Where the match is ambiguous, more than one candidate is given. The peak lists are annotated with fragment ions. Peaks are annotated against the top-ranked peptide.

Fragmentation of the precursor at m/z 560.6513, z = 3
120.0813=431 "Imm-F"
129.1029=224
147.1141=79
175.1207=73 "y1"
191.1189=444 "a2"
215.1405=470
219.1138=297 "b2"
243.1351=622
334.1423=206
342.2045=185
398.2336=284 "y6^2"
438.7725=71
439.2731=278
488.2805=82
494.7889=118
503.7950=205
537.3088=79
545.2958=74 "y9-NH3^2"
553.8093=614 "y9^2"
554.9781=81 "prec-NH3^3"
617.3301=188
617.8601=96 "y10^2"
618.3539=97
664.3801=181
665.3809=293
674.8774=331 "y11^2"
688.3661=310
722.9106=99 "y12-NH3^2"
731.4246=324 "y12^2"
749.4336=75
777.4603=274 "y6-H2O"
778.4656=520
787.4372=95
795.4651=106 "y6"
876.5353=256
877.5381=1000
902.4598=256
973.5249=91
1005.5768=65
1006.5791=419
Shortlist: {"AFLNKPVDHDVLRR": "probable"}
Modified residues: none | Molecular formula: C75H122N24O20 | Mass error: +3.2 ppm | Share of listed intensity explained: 35% | Observed mass: 1678.932 Da | Order not fixed by the main ion series: A1-F2, P6-D8, H9-R13
Apparently also in the isolation window: IEVITRPYK, charge 2, m/z 559.84; its peaks: 147.1141 (y1) | 243.1351 (b2) | 342.2045 (b3) | 664.3801 (y5) | 876.5353 (y7) | 1005.5768 (y8)

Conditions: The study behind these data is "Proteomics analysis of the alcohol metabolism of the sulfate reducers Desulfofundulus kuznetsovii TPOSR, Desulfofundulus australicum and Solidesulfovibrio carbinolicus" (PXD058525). The proteins were cleaved with trypsin. Note that the data were acquired on Orbitrap Exploris 480 with HCD fragmentation.